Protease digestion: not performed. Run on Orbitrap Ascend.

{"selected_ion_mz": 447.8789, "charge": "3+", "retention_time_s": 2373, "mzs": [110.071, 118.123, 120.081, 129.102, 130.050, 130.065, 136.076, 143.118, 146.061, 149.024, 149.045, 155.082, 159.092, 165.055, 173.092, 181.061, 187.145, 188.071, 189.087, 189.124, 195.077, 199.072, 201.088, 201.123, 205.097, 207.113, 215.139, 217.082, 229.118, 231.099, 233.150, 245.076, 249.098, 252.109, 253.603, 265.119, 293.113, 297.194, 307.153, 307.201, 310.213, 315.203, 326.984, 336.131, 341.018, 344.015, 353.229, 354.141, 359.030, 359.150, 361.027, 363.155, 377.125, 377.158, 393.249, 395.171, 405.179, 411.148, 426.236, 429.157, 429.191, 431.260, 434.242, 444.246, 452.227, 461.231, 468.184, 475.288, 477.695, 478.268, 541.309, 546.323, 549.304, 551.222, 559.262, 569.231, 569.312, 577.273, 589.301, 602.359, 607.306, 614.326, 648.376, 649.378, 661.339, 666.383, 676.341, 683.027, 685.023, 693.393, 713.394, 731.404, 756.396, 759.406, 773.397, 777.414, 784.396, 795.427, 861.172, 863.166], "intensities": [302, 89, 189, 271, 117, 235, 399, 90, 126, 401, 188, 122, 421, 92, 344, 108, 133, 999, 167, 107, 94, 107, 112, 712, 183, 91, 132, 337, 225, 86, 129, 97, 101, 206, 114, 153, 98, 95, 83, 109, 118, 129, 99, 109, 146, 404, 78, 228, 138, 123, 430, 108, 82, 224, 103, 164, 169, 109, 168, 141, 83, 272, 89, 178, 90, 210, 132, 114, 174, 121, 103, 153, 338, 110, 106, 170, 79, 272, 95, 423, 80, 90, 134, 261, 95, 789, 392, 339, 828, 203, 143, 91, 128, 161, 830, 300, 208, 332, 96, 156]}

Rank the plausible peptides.
SEHNTPVRSEW (near certain)

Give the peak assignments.
110.071 imm H; 159.092 imm W; 189.087 a2+; 199.072 b2-H2O+; 205.097 y1+; 217.082 b2+; 336.131 b3-H2O+; 353.229 internal-PVR; 354.141 b3+; 452.227 b8-H2O++; 461.231 b8++; 468.184 b4+; 551.222 b5-H2O+; 559.262 y4-H2O+; 569.231 b5+; 577.273 y4+; 676.341 y5+; 773.397 y6+

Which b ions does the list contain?
b2, b3, b4, b5 and b8.

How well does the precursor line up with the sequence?
Theoretical m/z = 447.8776, thus error = +2.9 ppm.

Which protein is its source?
Tyrosine-protein phosphatase non-receptor type 12 (PTPN12, Q05209), residues 689 to 699.